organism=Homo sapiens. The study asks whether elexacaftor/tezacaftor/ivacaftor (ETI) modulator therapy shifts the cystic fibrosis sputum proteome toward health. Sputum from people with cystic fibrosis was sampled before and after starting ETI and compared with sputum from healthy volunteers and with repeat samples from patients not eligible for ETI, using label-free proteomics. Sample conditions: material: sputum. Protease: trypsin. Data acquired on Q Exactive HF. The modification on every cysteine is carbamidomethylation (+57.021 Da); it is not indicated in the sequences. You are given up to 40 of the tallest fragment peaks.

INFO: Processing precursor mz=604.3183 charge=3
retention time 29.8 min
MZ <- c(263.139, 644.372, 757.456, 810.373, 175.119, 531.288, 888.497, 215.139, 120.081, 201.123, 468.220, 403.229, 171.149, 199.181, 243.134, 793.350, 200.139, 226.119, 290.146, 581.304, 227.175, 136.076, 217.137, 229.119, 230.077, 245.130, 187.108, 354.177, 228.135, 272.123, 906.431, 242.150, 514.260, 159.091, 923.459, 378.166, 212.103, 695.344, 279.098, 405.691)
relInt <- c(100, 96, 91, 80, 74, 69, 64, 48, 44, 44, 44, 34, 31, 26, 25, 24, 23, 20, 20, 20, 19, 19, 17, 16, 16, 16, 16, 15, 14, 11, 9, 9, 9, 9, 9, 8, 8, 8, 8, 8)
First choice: PQQNLNDLMLLQLDR (near certain)
Modified residues: none; Calculated mass: 1809.9407 Da; Precursor mass error: -4.2 ppm; Share of listed intensity explained: 73%; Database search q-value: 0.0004; Protein match: Azurocidin (AZU1, P20160); Species: Homo sapiens; Precursor neutral mass: 1809.933 Da; Cleavage: one end was not made by the enzyme
Marked peaks: y1 175.119, int(LL-CO) 199.181, int(NL-CO) 200.139, int(DL-CO) 201.123, int(LM-CO) 217.137, b2 226.119, int(LL) 227.175, int(NL) 228.135, int(DL) 229.119, int(ND) 230.077, int(LQ) 242.150, int(LM) 245.130, y2 290.146, b3 354.177, y3 403.229, b4 468.220, y4-NH3 514.260, y4 531.288, b5 581.304, y5 644.372, b6 695.344, y6 757.456, b7-NH3 793.350, b7 810.373, y7 888.497, b8-NH3 906.431, b8 923.459